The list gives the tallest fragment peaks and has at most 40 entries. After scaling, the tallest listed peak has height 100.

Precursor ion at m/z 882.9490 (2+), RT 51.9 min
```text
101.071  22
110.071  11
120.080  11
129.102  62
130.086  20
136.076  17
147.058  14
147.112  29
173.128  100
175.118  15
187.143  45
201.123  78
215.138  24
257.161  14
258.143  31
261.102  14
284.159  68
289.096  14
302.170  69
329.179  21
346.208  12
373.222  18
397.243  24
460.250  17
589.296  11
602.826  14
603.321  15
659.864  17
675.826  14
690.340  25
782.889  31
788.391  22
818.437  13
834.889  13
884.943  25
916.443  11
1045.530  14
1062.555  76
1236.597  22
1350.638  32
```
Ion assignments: 147.112 [y1 +K] | 346.208 [y3 +AQ] | 460.250 [y4 +N] | 589.296 [y5 +E] | 690.340 [y6 +T] | 818.437 [y7 +K] | 1062.555 [y9 +PF] | 1236.597 [y10 +C[Propionamide]] | 1350.638 [y11 +N] | 675.826 [y11^2] | 782.889 [y13^2 +TI] | 201.123 [b2 +TV] | 302.170 [b3 +T] | 129.102 [y1-H2O] | 130.086 [y1-NH3] | 257.161 [y2-H2O] | 258.143 [y2-NH3] | 329.179 [y3-NH3] | 1045.530 [y9-NH3] | 284.159 [b3-H2O] | 397.243 [b4-H2O] | 173.128 [a2] | 187.143 [internal TI-CO] | 215.138 [internal TI] | 261.102 [internal NC[Propionamide]-CO] | 289.096 [internal NC[Propionamide]] | 373.222 [internal PFK] | 101.071 [immonium Q] | 120.080 [immonium F]
Ranking:
1. TVTINC[Propionamide]PFKTENAQK, probability 90%
Formula: C76H125N21O25S; Explained intensity: 84%; Protein: Polymeric immunoglobulin receptor (PIGR, P01833); Species: Homo sapiens; Precursor neutral mass: 1763.883 Da

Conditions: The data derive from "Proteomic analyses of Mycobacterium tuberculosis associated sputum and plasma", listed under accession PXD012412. Organisms in this study: Mycobacterium tuberculosis and Homo sapiens. Sample details: extract: FASP tryptic digest. Proteolysis was carried out with trypsin. Data were collected with HCD fragmentation on Q Exactive.